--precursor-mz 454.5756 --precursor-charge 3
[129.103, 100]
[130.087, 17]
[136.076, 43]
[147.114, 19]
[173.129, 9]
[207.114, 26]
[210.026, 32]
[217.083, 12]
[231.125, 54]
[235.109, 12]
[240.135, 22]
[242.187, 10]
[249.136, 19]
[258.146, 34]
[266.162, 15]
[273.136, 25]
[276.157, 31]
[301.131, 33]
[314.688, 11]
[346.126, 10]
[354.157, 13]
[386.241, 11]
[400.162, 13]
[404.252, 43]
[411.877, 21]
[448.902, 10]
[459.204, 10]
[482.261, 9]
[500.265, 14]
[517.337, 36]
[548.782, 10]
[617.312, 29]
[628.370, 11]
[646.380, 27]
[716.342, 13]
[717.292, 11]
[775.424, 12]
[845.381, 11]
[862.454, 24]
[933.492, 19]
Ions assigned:
y1 +K: 147.11
y2 +E: 276.16
y3 +K: 404.25
y4 +I: 517.34
y5 +E: 646.38
y6 +E: 775.42
y7 +S: 862.45
y8 +A: 933.49
y9(2+) +Y: 548.78
y10(2+) +H: 617.31
y10(3+): 411.88
b2 +KH: 266.16
b4 +YA: 500.27
b6 +SE: 716.34
b7 +E: 845.38
y1-H2O: 129.10
y1-NH3: 130.09
y2-H2O: 258.15
y3-H2O: 386.24
y5-H2O: 628.37
y5-H2O(2+): 314.69
b2-NH3: 249.14
prec-NH3(3+): 448.90
int(YA-CO): 207.11
int(SE): 217.08
int(YA): 235.11
int(IK): 242.19
int(HY-CO): 273.14
int(HY): 301.13
int(SEE): 346.13
int(HYAS): 459.20
imm Y: 136.08
Interpretation: KHYASEEIKEK
Conf.: 0.99
Monoisotopic mass: 1360.6987 Da
Mass error: +4.6 ppm
Explained intensity: 81%
Bond coverage: 10 of 10
Taxon: Homo sapiens
Residues the ladder does not order: none

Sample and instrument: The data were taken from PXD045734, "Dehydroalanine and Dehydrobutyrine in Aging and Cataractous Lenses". organism=Homo sapiens. The study quantifies dehydroalanine and dehydrobutyrine modifications on human lens proteins as a function of donor age and age-related nuclear cataract. Lenses from donors of different age groups, with or without cataract, were dissected into regions and fractionated by solubility before label-free proteomics. Sample conditions: material: lens fiber cells; extract: urea-insoluble fraction; lens region: inner nucleus. The proteins underwent trypsin digestion. MS instrument: Q Exactive | fragmentation: HCD.